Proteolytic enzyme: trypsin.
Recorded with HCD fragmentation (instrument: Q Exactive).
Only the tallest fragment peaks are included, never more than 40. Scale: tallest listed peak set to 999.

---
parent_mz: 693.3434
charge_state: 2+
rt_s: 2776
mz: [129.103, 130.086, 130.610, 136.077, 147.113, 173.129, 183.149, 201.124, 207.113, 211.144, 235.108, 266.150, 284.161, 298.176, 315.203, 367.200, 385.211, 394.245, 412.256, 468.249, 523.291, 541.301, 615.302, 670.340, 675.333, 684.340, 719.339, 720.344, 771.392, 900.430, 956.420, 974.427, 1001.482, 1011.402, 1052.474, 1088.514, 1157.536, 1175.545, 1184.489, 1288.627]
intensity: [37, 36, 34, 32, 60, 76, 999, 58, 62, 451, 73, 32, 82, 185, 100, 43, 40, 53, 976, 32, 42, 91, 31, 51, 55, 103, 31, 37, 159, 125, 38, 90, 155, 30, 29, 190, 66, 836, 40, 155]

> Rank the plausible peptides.
PLSSTETEEPPAK, 99%

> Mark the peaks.
129.103: y1-H2O; 130.086: y1-NH3; 147.113: y1; 183.149: a2; 201.124: y2-NH3; 211.144: b2; 266.150: internal PPA; 298.176: b3; 315.203: y3; 367.200: b4-H2O; 385.211: b4; 394.245: y4-H2O; 412.256: y4; 468.249: b5-H2O; 523.291: y5-H2O; 541.301: y5; 615.302: b6; 670.340: y6; 684.340: precursor-H2O(2+); 771.392: y7; 900.430: y8; 956.420: b9-H2O; 974.427: b9; 1001.482: y9; 1088.514: y10; 1157.536: y11-H2O; 1175.545: y11; 1288.627: y12

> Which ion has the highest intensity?
m/z 183.149 = a2; the first 2 residues (PL), charge 1+, minus CO.

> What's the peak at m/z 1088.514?
The ion at m/z 1088.514 is y10, corresponding to the last 10 residues (STETEEPPAK), charge 1+.